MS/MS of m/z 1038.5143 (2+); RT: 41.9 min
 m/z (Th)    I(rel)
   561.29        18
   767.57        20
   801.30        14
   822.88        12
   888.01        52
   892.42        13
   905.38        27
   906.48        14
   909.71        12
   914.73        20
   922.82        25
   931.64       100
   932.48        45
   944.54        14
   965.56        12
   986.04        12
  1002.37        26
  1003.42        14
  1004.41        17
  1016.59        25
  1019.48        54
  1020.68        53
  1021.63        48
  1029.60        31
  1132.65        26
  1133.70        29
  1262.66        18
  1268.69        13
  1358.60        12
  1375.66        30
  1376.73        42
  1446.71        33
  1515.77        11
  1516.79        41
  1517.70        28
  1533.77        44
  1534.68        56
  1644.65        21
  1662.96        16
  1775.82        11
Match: TLSLQSANEINNTEEREK (confidence 99%)
Precursor error: +0.5 ppm; Intensity explained: 52%; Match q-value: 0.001; Source protein: Flagellin (fliC, Q18CX7); Taxon: Clostridioides difficile; Observed mass: 2075.014 Da; Order not fixed by the main ion series: T1-L2, L4-Q5, N8-E9, N12-E14, R16-E17
Fragment ions:
561.29  y4
767.57  y13 2+
888.01  y15 2+
905.38  y7
906.48  y7 M+1
931.64  y16 2+
944.54  b9
965.56  b17 2+
1002.37  y8-NH3
1003.42  y8-NH3 M+1
1019.48  y8
1029.60  precursor-H2O 2+
1132.65  y9
1268.69  b12-NH3
1358.60  y11-NH3
1375.66  y11
1446.71  y12
1515.77  b14
1533.77  y13
1644.65  b15

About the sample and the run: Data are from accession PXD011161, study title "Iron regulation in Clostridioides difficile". The sample was sourced from Clostridioides difficile 050-P50-2011. The sample: material: cells (cytoplasmic proteome); genotype: wild type; treatment: low iron; dose: 0.2 µM iron; time: exponential growth phase; medium: Clostridium difficile minimal medium (CDMM). The proteins underwent trypsin digestion. Run on LTQ Orbitrap Elite, fragmented with CID. Expect fragment mass errors of up to 0.5 m/z.